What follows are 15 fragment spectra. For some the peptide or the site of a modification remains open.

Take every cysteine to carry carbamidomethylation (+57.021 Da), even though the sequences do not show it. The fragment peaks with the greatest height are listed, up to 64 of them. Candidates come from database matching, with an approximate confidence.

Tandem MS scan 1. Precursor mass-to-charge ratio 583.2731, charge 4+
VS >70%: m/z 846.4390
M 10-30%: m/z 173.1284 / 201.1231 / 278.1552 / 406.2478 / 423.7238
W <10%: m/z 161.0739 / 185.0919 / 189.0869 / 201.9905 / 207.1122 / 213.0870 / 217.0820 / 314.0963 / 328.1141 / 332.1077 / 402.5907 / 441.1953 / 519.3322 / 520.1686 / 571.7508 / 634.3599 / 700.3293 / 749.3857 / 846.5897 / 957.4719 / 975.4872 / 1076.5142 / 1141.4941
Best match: ISFKAGMTGMDDTEPDDIKMK, probability 90%
Modifications: none | Share of listed intensity explained: 86% | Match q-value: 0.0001 | Protein: Uncharacterized protein (NVIE_027300, A0A060HVE3) | Species: Nitrososphaera viennensis
What each peak is:
| m/z | ion |
|---|---|
| 173.13 | a2 |
| 185.09 | int. PD-CO |
| 189.09 | int. DT-CO |
| 201.12 | b2 |
| 213.09 | int. PD |
| 217.08 | int. DT |
| 278.16 | y2 |
| 314.10 | int. DDT-H2O |
| 328.11 | int. PDD |
| 332.11 | int. DDT |
| 406.25 | y3 |
| 423.72 | y7²⁺ |
| 441.20 | int. PDDI |
| 519.33 | y4 |
| 634.36 | y5 |
| 700.33 | int. PDDIKM |
| 749.39 | y6 |
| 846.44 | y7 |
| 957.47 | y8-H2O |
| 975.49 | y8 |

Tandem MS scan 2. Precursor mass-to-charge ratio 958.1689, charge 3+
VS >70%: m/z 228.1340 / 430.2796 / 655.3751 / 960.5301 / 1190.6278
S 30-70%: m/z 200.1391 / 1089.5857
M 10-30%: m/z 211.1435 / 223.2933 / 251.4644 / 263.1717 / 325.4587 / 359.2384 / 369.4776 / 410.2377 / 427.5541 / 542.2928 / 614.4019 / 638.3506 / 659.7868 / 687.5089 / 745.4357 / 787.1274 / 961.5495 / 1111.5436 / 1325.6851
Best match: NISLNIPLISANMDSVTESQMAIALAR, probability 90%
Modifications: none | Share of listed intensity explained: 79% | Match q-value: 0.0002 | Protein: Inosine-5'-monophosphate dehydrogenase (guaB, A0A060HU17) | Species: Nitrososphaera viennensis
What each peak is:
| m/z | ion |
|---|---|
| 200.14 | a2 |
| 211.14 | int. IP |
| 228.13 | b2 |
| 359.24 | y3 |
| 410.24 | b4-H2O |
| 430.28 | y4 |
| 542.29 | b5 |
| 614.40 | y6 |
| 638.35 | b6-NH3 |
| 655.38 | b6 |
| 745.44 | y7 |
| 960.53 | y9 |
| 1089.59 | y10 |
| 1190.63 | y11 |

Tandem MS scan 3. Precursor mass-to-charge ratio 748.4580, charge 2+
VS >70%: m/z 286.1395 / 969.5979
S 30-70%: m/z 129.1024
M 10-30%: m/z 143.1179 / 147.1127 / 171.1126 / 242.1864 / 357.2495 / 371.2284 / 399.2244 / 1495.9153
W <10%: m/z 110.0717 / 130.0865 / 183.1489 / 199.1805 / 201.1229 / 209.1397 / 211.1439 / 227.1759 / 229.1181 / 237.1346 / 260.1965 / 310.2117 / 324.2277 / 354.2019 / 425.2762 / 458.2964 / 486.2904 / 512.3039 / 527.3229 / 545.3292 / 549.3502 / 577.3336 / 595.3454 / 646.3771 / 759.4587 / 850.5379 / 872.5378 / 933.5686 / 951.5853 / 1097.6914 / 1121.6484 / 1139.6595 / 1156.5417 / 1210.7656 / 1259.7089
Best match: GLDLKPLITSTPIK, probability 99%
Modifications: none | Share of listed intensity explained: 94% | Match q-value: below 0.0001 | Protein: Flap endonuclease 1 (fen, A0A060HFX3) | Species: Nitrososphaera viennensis
What each peak is:
| m/z | ion |
|---|---|
| 129.10 | y1-H2O |
| 130.09 | y1-NH3 |
| 143.12 | a2 |
| 147.11 | y1 |
| 171.11 | b2 |
| 183.15 | int. PL-CO |
| 199.18 | int. LI-CO |
| 201.12 | int. LD-CO |
| 211.14 | int. PL |
| 227.18 | int. LI |
| 229.12 | int. LD |
| 242.19 | y2-H2O |
| 260.20 | y2 |
| 286.14 | b3 |
| 324.23 | int. PLI |
| 357.25 | y3 |
| 371.23 | y7-H2O²⁺ |
| 399.22 | b4 |
| 425.28 | int. PLIT |
| 458.30 | y4 |
| 512.30 | int. PLITS |
| 527.32 | b5 |
| 545.33 | y5 |
| 549.35 | y10²⁺ |
| 646.38 | y6 |
| 759.46 | y7 |
| 850.54 | b8 |
| 872.54 | y8 |
| 933.57 | b9-H2O |
| 951.59 | b9 |
| 969.60 | y9 |
| 1097.69 | y10 |
| 1121.65 | b11-H2O |
| 1139.66 | b11 |
| 1210.77 | y11 |
| 1495.92 | parent |

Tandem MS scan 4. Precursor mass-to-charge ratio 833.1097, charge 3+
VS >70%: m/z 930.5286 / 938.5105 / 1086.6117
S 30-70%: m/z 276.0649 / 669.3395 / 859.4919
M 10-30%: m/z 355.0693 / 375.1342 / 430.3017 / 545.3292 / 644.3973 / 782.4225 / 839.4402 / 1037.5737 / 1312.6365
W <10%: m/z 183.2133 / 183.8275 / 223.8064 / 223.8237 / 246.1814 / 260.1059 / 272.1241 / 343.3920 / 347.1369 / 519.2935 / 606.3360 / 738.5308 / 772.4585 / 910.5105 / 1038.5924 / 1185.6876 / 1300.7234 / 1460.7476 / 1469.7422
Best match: LFHDGVLGVVCDVGVASQVDALVK, probability 99%
Modifications: only the fixed ones | Share of listed intensity explained: 92% | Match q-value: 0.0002 | Protein: Glucose/ribitol dehydrogenase family protein (NVIE_011750, A0A060HIS0) | Species: Nitrososphaera viennensis
What each peak is:
| m/z | ion |
|---|---|
| 246.18 | y2 |
| 260.11 | int. VC |
| 272.12 | int. DGV |
| 276.06 | int. CD |
| 375.13 | int. VCD |
| 430.30 | y4 |
| 519.29 | b10²⁺ |
| 545.33 | y5 |
| 644.40 | y6 |
| 669.34 | b6 |
| 772.46 | y7 |
| 782.42 | b7 |
| 839.44 | b8 |
| 859.49 | y8 |
| 910.51 | a9 |
| 930.53 | y9 |
| 938.51 | b9 |
| 1037.57 | b10 |
| 1086.61 | y11 |
| 1185.69 | y12 |
| 1300.72 | y13 |
| 1312.64 | b12 |
| 1460.75 | y14 |

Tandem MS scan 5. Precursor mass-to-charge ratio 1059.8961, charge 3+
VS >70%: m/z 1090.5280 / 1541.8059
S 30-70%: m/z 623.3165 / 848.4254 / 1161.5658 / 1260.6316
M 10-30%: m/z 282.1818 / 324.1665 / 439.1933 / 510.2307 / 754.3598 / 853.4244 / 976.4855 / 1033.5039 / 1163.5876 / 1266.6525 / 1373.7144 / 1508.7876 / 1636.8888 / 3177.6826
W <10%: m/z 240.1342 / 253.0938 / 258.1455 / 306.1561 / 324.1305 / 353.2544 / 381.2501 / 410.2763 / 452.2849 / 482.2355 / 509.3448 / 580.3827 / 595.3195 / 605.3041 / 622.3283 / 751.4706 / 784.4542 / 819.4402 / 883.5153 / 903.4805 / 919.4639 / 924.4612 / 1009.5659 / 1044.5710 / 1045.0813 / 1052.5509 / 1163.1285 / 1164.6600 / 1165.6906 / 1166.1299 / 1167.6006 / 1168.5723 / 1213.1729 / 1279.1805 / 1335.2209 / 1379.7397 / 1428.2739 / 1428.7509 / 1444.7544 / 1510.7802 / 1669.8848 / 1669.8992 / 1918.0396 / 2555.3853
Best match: SVHDALMVAKDVLEKPAIVAGGGAPEAYAAAR, probability 99%
Modifications: none | Share of listed intensity explained: 90% | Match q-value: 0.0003 | Protein: Archaeal thermosome (thsA, A0A060HVX6) | Species: Nitrososphaera viennensis
What each peak is:
| m/z | ion |
|---|---|
| 240.13 | int. EK-H2O |
| 253.09 | int. HD |
| 258.15 | int. EK |
| 282.18 | int. PAI |
| 306.16 | b3-H2O |
| 324.13 | int. HDA |
| 324.17 | b3 |
| 381.25 | int. PAIV |
| 410.28 | int. KPAI |
| 439.19 | b4 |
| 452.28 | int. PAIVA |
| 482.24 | a5 |
| 510.23 | b5 |
| 595.32 | a6 |
| 605.30 | b6-H2O |
| 622.33 | y6 |
| 623.32 | b6 |
| 754.36 | b7 |
| 848.43 | y8 |
| 853.42 | b8 |
| 919.46 | y9 |
| 924.46 | b9 |
| 976.49 | y10 |
| 1033.50 | y11 |
| 1044.57 | b20²⁺ |
| 1045.08 | b20²⁺ isotope |
| 1052.55 | b10 |
| 1090.53 | y12 |
| 1161.57 | y13 |
| 1163.13 | y24²⁺ |
| 1260.63 | y14 |
| 1266.65 | b12 |
| 1373.71 | y15 |
| 1379.74 | b13 |
| 1444.75 | y16 |
| 1508.79 | b14 |
| 1541.81 | y17 |
| 1636.89 | b15 |
| 1669.90 | y18 |
| 1918.04 | b18 |
| 2555.39 | y26 |
| 3177.68 | parent |

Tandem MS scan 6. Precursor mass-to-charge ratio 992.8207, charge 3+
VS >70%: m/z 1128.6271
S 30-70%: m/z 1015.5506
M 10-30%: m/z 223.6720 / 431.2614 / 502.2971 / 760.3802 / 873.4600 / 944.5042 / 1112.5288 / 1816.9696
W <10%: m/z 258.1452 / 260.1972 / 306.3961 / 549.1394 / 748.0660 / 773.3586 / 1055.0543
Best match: DTTAEAALDKNSEAMNSVLAALEEAGVQK, probability 90%
Modifications: none | Share of listed intensity explained: 78% | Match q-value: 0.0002 | Protein: DUF541 domain-containing protein (NVIE_018610, A0A060HRG5) | Species: Nitrososphaera viennensis
What each peak is:
| m/z | ion |
|---|---|
| 258.15 | y2-NH3 |
| 431.26 | y4 |
| 502.30 | y5 |
| 760.38 | y7 |
| 773.36 | b8 |
| 873.46 | y8 |
| 944.50 | y9 |
| 1015.55 | y10 |
| 1112.53 | b11-H2O |
| 1128.63 | y11 |

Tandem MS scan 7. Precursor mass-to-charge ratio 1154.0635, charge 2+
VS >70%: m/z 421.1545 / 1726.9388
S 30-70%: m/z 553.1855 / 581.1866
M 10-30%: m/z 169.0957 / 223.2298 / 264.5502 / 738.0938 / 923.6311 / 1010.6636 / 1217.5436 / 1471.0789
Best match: CPYCPGNESMTSPALLALVVK, probability 60%
What each peak is:
| m/z | ion |
|---|---|
| 169.10 | int. PA |
| 421.15 | b3 |
| 581.19 | b4 |
| 923.63 | y9 |
| 1010.66 | y10 |
| 1726.94 | y17 |

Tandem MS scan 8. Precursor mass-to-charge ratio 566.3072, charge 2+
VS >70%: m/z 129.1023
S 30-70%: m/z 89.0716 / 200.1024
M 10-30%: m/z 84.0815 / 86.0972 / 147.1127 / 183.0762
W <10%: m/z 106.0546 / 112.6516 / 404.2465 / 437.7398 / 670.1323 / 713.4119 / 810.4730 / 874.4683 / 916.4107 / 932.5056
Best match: KEAIM(ox)PALDK, probability 60%
What each peak is:
| m/z | ion |
|---|---|
| 84.08 | K-NH3 immonium |
| 86.10 | L/I immonium |
| 129.10 | y1-H2O |
| 147.11 | y1 |
| 437.74 | y8²⁺ |
| 810.47 | y8-CH4SO |
| 874.47 | y8 |

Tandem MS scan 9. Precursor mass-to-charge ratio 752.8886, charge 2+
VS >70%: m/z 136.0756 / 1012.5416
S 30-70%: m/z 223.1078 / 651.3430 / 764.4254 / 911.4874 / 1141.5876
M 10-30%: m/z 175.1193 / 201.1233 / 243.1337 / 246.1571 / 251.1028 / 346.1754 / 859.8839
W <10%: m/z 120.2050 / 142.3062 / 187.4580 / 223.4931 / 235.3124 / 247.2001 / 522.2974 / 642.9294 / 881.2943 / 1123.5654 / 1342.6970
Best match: YSLETFLEYIAR, probability 99%
Modifications: none | Share of listed intensity explained: 87% | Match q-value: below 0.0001 | Protein: Uncharacterized protein (NVIE_025350, A0A060HNT9) | Species: Nitrososphaera viennensis
What each peak is:
| m/z | ion |
|---|---|
| 136.08 | Y immonium |
| 175.12 | y1 |
| 201.12 | int. SL |
| 223.11 | a2 |
| 243.13 | int. LE |
| 246.16 | y2 |
| 251.10 | b2 |
| 346.18 | b3-H2O |
| 522.30 | y4 |
| 651.34 | y5 |
| 764.43 | y6 |
| 911.49 | y7 |
| 1012.54 | y8 |
| 1123.57 | y9-H2O |
| 1141.59 | y9 |

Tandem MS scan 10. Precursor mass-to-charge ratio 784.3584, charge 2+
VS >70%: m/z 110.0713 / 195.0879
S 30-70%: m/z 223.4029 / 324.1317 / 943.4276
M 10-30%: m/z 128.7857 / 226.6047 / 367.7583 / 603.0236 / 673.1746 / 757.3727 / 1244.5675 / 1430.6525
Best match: HGEMAVADMIHNSR, probability 90%
Modifications: none | Share of listed intensity explained: 72% | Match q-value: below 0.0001 | Protein: Putative glyceraldehyde-3-phosphate dehydrogenase, phosphorylating (gap, A0A060HNE8) | Species: Nitrososphaera viennensis
What each peak is:
| m/z | ion |
|---|---|
| 110.07 | H immonium |
| 195.09 | b2 |
| 324.13 | b3 |
| 757.37 | y6 |
| 943.43 | y8 |
| 1244.57 | y11 |
| 1430.65 | y13 |

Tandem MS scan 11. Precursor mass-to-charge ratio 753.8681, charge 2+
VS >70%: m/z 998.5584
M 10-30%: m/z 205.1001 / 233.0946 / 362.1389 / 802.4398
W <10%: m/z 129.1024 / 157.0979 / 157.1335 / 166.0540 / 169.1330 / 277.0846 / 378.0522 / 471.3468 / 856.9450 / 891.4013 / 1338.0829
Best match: TMEM(ox)PVSQELLGR, probability 90%
Modifications: oxidation on M4 | Share of listed intensity explained: 76% | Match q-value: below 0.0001 | Protein: A-type ATP synthase subunit B (atpB, A0A060HSU8) | Species: Nitrososphaera viennensis
What each peak is:
| m/z | ion |
|---|---|
| 205.10 | a2 |
| 233.09 | b2 |
| 277.08 | int. EM(ox) |
| 362.14 | b3 |
| 802.44 | y7 |
| 998.56 | y9 |

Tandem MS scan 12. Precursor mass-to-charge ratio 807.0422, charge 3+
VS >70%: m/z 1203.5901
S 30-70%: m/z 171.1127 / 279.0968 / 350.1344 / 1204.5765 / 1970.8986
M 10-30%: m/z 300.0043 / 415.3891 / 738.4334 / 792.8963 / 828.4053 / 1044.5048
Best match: VAYDAEDAPFHPHCLETYRK, probability 90%
Modifications: only the fixed ones | Share of listed intensity explained: 75% | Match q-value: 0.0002 | Protein: Guanylate cyclase domain-containing protein (NVIE_022720, A0A060HM39) | Species: Nitrososphaera viennensis
What each peak is:
| m/z | ion |
|---|---|
| 171.11 | b2 |
| 279.10 | int. YD |
| 350.13 | int. AYD |
| 792.90 | y12²⁺ |
| 828.41 | y13²⁺ |
| 1203.59 | y9 |
| 1970.90 | y16 |

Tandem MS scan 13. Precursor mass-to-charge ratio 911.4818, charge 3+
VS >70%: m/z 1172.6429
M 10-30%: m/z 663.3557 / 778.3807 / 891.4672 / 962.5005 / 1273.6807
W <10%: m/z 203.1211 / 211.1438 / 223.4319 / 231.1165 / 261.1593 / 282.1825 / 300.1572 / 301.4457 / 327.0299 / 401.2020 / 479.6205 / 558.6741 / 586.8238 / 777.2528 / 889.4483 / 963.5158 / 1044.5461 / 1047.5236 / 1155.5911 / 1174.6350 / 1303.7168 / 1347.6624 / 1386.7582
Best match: VMTASGKDVGTIGEITPLAIDNFNLR, probability 90%
Modifications: none | Share of listed intensity explained: 85% | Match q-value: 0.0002 | Protein: phenylalanine--tRNA ligase (pheT, A0A060HFR5) | Species: Nitrososphaera viennensis
What each peak is:
| m/z | ion |
|---|---|
| 203.12 | a2 |
| 211.14 | int. PL |
| 231.12 | b2 |
| 282.18 | int. PLA |
| 300.16 | int. IGE |
| 401.20 | int. TIGE |
| 586.82 | y10²⁺ |
| 663.36 | y5 |
| 778.38 | y6 |
| 889.45 | b9 |
| 891.47 | y7 |
| 962.50 | y8 |
| 963.52 | y18-NH3²⁺ |
| 1047.52 | b11 |
| 1172.64 | y10 |
| 1273.68 | y11 |
| 1386.76 | y12 |

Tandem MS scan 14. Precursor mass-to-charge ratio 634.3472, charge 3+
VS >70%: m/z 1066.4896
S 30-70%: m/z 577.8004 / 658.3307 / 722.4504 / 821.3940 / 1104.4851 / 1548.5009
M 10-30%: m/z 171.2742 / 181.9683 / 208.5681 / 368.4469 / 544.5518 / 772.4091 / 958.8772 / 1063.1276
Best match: KPVVIQGITGSYGSTHTR, probability 60%
What each peak is:
| m/z | ion |
|---|---|
| 658.33 | y6 |
| 722.45 | b7 |
| 821.39 | y7 |
| 1066.49 | y10 |

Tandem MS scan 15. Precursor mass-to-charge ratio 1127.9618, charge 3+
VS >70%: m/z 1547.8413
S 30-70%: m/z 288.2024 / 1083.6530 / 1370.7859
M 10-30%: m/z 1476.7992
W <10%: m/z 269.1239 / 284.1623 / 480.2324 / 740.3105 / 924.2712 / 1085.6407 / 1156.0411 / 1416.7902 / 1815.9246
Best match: (pyro)-QALAAIEDADRIIIAPGNPVSSIGPTLALKDIR, probability 60%
What each peak is:
| m/z | ion |
|---|---|
| 269.12 | int. PGN |
| 288.20 | y2 |
| 1083.65 | y10 |
| 1370.79 | y13 |
| 1476.80 | b14 |
| 1547.84 | b15 |
| 1815.92 | b18 |

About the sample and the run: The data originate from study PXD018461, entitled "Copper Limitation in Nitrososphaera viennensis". In terms of species, the sample is from Nitrososphaera viennensis EN76. Biomass filtered, bead-beating lysis, TRIzol protein extraction, methanol/acetone wash, in-solution Lys-C/trypsin digestion, desalting; 0.5 µg peptides on EASY-Spray C18, label-free DDA HCD on Q Exactive Plus. Enzyme used for proteolysis: trypsin. These spectra were measured on Q Exactive Plus. Note that fragments of known charge are reported as if singly charged.